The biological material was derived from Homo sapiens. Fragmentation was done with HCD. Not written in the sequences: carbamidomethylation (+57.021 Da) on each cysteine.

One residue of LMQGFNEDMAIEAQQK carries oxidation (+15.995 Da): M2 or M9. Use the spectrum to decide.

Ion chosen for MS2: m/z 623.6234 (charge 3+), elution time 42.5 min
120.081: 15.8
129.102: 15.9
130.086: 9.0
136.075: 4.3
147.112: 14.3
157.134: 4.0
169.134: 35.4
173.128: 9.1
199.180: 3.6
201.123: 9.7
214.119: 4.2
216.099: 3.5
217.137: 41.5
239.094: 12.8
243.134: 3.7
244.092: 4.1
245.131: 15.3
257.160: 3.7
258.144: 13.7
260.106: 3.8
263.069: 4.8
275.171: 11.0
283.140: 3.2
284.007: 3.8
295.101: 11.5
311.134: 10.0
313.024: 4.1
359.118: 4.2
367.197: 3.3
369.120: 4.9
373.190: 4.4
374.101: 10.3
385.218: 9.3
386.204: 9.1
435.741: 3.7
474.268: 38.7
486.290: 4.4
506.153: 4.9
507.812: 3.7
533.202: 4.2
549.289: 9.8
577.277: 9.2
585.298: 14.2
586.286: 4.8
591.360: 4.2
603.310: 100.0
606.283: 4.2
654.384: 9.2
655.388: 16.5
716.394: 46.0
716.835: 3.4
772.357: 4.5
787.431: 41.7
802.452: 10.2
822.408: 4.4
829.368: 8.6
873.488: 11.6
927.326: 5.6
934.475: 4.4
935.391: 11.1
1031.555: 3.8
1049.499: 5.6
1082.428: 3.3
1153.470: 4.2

The site turns out to be M9: LMQGFNEDM[Oxidation]AIEAQQK. Agreement with b2 at 245.131, b5 at 577.277 and b8 at 935.391 is found for M9 but not for M2.

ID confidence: 99%
Annotated peaks: imm(F) (120.081); y1-H2O (129.102); y1-NH3 (130.086); y1 (147.112); int(NE-CO) (216.099); a2 (217.137); int(IE) (243.134); int(NE) (244.092); b2 (245.131); y2-H2O (257.160); y2-NH3 (258.144); int(MQ) (260.106); int(DM[Oxidation]) (263.069); y2 (275.171); int(NED) (359.118); b3 (373.190); y7-H2O++ (385.218); y3-NH3 (386.204); y4 (474.268); int(NEDM[Oxidation]) (506.153); a5 (549.289); b5 (577.277); y5-H2O (585.298); y5-NH3 (586.286); y5 (603.310); y6 (716.394); y7 (787.431); y8 (934.475); b8 (935.391); y9 (1049.499); b9 (1082.428); b10 (1153.470)